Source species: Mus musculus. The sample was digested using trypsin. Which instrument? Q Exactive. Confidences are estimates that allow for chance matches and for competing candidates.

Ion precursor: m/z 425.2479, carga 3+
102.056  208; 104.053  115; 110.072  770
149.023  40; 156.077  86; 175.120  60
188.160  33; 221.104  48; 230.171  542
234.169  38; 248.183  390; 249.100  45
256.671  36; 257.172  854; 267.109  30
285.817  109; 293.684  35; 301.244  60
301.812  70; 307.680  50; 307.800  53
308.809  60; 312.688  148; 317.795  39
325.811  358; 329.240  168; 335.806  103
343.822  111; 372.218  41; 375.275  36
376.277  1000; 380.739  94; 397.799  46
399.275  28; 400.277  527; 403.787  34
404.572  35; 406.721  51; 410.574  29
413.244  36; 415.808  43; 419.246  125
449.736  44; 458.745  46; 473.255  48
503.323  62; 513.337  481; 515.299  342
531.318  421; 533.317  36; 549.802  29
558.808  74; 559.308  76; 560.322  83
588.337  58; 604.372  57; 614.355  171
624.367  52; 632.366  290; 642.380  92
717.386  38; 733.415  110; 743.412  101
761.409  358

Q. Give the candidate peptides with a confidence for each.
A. (tmt)-VAMTEHK(tmt), probability 99%

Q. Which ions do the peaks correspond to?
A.
102.056,imm E
104.053,imm M
110.072,imm H
230.171,intact tag
249.100,int EH-H2O
257.172,y_2++
267.109,int EH
301.244,a_1+
312.688,y_3-H2O++
329.240,b_1+
372.218,y_4++
376.277,y_1+
400.277,b_2+
419.246,parent-H2O+++
449.736,b_6++
473.255,y_6++
503.323,a_3+
513.337,y_2+
531.318,b_3+
604.372,a_4+
614.355,b_4-H2O+
624.367,y_3-H2O+
632.366,b_4+
642.380,y_3+
733.415,a_5+
761.409,b_5+

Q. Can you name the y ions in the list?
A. y1, y2, y3, y4 and y6.

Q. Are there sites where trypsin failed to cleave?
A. None present.

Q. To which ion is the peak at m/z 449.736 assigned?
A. The peak at m/z 449.736 comes from b_6++, that is, the first 6 residues (VAMTEH), charge 2+.

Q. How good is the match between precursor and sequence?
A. Compared with the calculated m/z (425.2495), the error amounts to -3.7 ppm.